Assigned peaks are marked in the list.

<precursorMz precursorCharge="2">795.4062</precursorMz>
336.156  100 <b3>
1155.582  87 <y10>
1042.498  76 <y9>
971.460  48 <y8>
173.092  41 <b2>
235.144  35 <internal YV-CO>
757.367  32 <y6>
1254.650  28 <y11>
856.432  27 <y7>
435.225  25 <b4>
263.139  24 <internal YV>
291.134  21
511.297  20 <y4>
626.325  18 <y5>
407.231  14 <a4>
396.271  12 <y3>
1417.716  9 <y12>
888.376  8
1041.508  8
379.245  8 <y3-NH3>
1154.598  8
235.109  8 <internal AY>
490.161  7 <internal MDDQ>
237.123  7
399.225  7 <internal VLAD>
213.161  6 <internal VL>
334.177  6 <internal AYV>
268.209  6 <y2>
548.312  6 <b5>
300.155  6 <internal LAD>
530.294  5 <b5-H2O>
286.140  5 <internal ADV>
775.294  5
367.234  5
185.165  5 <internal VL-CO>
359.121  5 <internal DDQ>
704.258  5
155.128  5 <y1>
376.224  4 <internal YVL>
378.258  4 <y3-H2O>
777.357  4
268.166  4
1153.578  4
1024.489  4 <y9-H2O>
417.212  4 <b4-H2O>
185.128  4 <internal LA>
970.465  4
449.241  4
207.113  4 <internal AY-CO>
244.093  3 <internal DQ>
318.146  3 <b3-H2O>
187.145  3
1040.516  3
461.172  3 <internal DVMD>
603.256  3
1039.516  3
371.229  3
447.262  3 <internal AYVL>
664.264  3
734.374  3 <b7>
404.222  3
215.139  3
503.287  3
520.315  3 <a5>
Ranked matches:
1. TAYVLADVMDDQLK(+8.01), probability 99%
Mods: a heavy SILAC label on K14 | Calculated mass: 1588.7898 Da | Precursor mass error: +5.1 ppm | Share of listed intensity explained: 86% | Protein match: Protein virilizer homolog (VIRMA, Q69YN4) | Location: 1516-1529 | Species: Homo sapiens

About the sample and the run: Sample species: Homo sapiens. Conditions of this sample: strain: HAP1; material: cells; dose: 5 µM; time: 4 hours; extract: diGly (ubiquitin remnant) peptide enrichment. The peptides result from digestion with trypsin. Mass spectrometer Q Exactive Plus, fragmentation HCD.